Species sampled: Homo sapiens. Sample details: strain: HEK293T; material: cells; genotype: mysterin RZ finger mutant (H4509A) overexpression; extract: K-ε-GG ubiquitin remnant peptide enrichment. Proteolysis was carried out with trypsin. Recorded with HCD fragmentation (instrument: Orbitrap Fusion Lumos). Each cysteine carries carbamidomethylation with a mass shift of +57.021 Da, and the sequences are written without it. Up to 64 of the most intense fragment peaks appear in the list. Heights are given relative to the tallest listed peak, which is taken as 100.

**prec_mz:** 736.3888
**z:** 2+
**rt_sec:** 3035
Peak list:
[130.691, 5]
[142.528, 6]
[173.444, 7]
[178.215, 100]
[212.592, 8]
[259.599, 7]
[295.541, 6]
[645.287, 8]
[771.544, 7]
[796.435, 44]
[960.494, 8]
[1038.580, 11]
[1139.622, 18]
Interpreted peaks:
y6: 796.435
y8: 1139.622
y7: 1038.580
Rank 1: FGQTK(gg)PVYVYR [0.90]
Modified residues: a diglycine remnant of ubiquitin on K5
Monoisotopic mass: 1470.7619 Da
Precursor mass error: +0.7 ppm
Bonds covered: 3 of 10
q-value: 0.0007
Organism: Homo sapiens
Measured neutral mass: 1470.763 Da